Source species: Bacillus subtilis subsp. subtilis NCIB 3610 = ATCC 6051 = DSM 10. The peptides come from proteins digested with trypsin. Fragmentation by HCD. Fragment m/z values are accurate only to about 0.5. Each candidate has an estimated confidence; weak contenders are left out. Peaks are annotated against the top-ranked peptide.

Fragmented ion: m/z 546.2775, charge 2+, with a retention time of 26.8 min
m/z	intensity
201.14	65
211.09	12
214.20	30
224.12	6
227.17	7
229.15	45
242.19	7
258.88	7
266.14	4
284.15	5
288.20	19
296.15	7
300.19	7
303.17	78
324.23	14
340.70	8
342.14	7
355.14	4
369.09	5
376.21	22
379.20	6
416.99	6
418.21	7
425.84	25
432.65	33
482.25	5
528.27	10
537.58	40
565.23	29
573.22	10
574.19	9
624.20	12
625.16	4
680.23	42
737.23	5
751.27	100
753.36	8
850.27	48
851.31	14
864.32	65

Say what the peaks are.
303.17 y3+ +AGR, 753.36 y7+, 850.27 y8+ +P, 425.84 y8++, 482.25 y9++ +I, 242.19 b2+ +QI, 224.12 b2-H2O+, 214.20 a2+, 624.20 y6+ or b6-H2O+, 537.58 parent-H2O++, 851.31 y8+ M+1

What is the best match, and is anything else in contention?
QIPESSFAGR, probability 0.99

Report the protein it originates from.
Uric acid degradation bifunctional protein PucL (pucL, O32141), residues 197 to 206.